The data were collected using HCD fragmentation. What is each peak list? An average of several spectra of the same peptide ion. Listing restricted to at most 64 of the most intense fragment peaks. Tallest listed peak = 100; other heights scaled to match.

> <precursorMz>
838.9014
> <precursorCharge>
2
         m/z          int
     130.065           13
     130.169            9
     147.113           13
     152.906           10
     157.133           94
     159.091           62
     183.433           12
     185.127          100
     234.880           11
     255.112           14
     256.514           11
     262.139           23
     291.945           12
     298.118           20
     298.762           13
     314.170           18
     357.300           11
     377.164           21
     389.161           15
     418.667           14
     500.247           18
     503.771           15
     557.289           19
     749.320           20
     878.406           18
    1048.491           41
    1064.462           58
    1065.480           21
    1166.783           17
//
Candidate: ALEWLADIWW[+15.9949]DDK
Estimated probability: 50%
Runners-up: ALEWLADIW[+15.9949]WDDK [50%]
Fragment annotation, taking the likeliest candidate:
  147.11 y1
  262.14 y2
  377.16 y3
  878.41 y6
  1064.46 y8
  185.13 b2
  314.17 b3
  500.25 b4
  157.13 a2
  389.16 internal-WW[+15.9949]
  159.09 Imm-W
  1065.48 y8 13C